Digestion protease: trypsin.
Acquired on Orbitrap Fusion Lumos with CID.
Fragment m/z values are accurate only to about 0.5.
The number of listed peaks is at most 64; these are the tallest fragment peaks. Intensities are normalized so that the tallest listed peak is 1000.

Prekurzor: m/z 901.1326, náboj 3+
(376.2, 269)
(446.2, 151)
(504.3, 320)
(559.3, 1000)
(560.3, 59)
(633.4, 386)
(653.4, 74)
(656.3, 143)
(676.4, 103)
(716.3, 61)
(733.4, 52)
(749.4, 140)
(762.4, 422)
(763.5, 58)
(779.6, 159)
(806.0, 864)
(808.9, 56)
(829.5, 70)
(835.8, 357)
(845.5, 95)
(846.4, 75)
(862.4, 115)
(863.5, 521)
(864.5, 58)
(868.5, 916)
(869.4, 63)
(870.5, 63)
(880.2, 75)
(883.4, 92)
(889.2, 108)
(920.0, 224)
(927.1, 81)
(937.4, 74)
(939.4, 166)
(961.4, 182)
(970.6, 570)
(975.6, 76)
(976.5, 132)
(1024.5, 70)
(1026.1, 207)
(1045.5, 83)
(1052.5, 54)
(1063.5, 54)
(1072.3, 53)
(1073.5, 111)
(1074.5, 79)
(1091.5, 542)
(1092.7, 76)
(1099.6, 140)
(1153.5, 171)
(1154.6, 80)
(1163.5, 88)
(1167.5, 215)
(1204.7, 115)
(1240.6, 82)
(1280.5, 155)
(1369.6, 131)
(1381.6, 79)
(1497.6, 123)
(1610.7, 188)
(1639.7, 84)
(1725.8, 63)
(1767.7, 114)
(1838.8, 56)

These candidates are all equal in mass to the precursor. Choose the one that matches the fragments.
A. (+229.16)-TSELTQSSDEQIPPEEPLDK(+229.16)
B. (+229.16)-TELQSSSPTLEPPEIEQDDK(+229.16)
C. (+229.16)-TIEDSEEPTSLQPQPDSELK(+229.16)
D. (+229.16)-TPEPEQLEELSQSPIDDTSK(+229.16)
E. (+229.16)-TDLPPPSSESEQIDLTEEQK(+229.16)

Pick E, (+229.16)-TDLPPPSSESEQIDLTEEQK(+229.16).

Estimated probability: 0.99
Peak identities: y(1) = 376.2, b(2) = 446.2, y(2) = 504.3, b(3) = 559.3, b(3) M+1 = 560.3, y(3) = 633.4, b(4) = 656.3, b(11)-18^2+ = 676.4, b(12)^2+ = 749.4, y(4) = 762.4, y(4) M+1 = 763.5, b(13)^2+ = 806.0, y(5)-18 = 845.5, y(5) = 863.5, y(5) M+1 = 864.5, y(13)^2+ = 883.4, b(15)^2+ = 920.0, b(7) = 937.4, b(16)-18^2+ = 961.4, b(16)^2+ = 970.6, y(6) = 976.5, b(8) = 1024.5, b(17)-18^2+ = 1026.1, y(17)^2+ = 1072.3, y(7)-18 = 1073.5, y(7) = 1091.5, y(7) M+1 = 1092.7, b(18)^2+ = 1099.6, b(9) = 1153.5, b(9) M+1 = 1154.6, b(19)^2+ = 1163.5, y(8) = 1204.7, b(10) = 1240.6, b(11) = 1369.6, b(12) = 1497.6, b(13) = 1610.7, b(14) = 1725.8, b(15) = 1838.8